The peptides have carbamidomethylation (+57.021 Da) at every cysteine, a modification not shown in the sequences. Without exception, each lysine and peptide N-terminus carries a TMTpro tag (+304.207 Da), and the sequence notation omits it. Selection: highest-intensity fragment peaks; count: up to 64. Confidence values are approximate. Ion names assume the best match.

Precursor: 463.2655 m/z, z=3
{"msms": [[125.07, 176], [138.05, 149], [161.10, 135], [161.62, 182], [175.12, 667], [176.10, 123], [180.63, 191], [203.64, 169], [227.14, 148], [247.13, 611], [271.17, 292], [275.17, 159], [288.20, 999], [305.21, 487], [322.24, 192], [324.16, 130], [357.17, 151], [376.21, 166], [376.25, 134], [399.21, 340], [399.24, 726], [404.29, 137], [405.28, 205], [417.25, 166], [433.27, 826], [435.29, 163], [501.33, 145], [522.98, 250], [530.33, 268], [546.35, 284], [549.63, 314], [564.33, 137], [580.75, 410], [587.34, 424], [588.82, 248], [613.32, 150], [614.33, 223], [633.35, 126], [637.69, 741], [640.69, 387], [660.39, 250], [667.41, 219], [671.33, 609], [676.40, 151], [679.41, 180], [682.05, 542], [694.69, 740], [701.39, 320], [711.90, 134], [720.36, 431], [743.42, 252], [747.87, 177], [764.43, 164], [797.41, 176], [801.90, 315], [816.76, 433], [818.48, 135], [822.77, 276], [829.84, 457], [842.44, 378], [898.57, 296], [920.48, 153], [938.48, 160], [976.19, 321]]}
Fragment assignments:
175.12  y(1) +R
288.20  y(2) +L
530.33  y(4) +LE
842.44  y(7) +NT(-18.01)D
433.27  b(1) +Q
546.35  b(2) +L
660.39  b(3) +N
743.42  b(4) +T(-18.01)
271.17  y(2)-17
938.48  y(8)-17
405.28  a(1)
305.21  whole tag
Leading candidate: QLNT(-18.01)DLELR, 0.55; else QLNTD(-18.01)LELR, 0.35
The site of the modification is ambiguous.
From protein: Early endosome antigen 1 (EEA1, Q15075); Protein positions: 758-766; Protein's organism: Homo sapiens; Measured neutral mass: 1386.775 Da

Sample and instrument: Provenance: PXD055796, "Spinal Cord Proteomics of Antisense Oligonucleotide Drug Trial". The analysed material came from Homo sapiens. Sample details: run type: fraction series; material: spinal cord tissue; extract: high-pH reversed-phase peptide fraction; fraction: 62. Enzyme used for proteolysis: trypsin. Mass spectrometer: Orbitrap Astral. Fragmentation method: HCD.